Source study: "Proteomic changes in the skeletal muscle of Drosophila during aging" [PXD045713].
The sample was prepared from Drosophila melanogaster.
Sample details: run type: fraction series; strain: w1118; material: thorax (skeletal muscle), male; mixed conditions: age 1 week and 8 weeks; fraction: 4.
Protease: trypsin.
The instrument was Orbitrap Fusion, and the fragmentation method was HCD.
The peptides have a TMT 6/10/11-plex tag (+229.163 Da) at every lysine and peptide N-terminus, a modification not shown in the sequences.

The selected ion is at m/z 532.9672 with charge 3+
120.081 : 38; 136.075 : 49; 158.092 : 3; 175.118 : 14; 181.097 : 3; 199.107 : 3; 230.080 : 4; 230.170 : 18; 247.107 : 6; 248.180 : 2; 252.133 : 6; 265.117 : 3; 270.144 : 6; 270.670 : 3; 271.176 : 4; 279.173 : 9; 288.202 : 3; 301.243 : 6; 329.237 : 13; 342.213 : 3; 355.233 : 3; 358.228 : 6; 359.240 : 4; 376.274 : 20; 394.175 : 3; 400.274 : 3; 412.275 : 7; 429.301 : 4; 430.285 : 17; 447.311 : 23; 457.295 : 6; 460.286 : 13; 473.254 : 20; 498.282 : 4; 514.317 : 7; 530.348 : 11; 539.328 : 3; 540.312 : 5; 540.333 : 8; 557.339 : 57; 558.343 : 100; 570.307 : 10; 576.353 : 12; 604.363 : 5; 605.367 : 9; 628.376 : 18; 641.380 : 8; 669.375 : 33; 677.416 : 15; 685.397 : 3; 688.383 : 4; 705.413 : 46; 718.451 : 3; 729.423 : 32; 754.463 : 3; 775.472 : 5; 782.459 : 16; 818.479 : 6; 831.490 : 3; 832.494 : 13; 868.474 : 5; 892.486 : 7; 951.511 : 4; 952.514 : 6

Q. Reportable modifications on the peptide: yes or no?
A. No, none.

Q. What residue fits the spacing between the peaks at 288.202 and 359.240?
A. Gap of 71.038 observed, consistent with residue mass 71.037 for alanine (A).

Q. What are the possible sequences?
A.
1. VTQFYTAPTAIR, probability 99%

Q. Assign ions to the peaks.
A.
120.081 → imm F
136.075 → imm Y
158.092 → y1-NH3
175.118 → y1
181.097 → internal PT-H2O
199.107 → internal PT
230.170 → intact tag
247.107 → internal YT-H2O
252.133 → internal TAP-H2O
265.117 → internal YT
270.144 → internal TAP
271.176 → y2-NH3
279.173 → y5^2
288.202 → y2
301.243 → a1
329.237 → b1
342.213 → y3-NH3
359.240 → y3
412.275 → b2-H2O
430.285 → b2
460.286 → y4
530.348 → a3
539.328 → y5-H2O
540.312 → y5-NH3
540.333 → b3-H2O
557.339 → y5
558.343 → b3
628.376 → y6
677.416 → a4
688.383 → b4-NH3
705.413 → b4
729.423 → y7
868.474 → b5
892.486 → y8
951.511 → b6-H2O